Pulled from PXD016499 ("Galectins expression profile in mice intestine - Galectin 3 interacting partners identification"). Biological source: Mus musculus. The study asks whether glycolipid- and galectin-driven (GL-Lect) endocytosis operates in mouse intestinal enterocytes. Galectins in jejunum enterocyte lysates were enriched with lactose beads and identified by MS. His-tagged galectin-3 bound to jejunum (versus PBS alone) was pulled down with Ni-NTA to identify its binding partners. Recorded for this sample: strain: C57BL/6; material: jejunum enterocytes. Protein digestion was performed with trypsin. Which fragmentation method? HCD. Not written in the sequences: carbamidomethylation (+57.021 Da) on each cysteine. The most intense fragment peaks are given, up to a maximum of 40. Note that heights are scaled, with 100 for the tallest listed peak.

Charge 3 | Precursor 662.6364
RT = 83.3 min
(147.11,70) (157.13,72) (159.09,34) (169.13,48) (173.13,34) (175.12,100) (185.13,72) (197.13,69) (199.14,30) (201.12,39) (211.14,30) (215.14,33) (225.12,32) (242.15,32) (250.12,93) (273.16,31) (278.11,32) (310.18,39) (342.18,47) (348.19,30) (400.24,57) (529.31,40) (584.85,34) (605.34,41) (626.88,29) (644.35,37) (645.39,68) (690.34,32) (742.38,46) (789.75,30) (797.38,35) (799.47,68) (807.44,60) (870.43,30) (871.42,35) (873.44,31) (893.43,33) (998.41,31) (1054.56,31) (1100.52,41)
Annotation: 147.11: y1 +K | 310.18: y2 +Y | 742.38: y6 | 870.43: y7 +Q | 1100.52: y9 +TE | 278.11: b2 +NY | 250.12: a2
ID: NYFTMTQTEQFDAVYK
Probability: 0.90
Formula: C90H128N20O29S | Calculated monoisotopic mass: 1984.8877 Da | Error: -0.2 ppm | Matched intensity: 20% | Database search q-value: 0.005 | From protein: Sulfotransferase 1B1 (Sult1b1, Q9QWG7) | Residues: 267-282 | Taxon: Mus musculus | Neutral mass: 1984.887 Da | Stretches of unproven order: N1-Y2, F3-Q7, T8-E9, F11-V14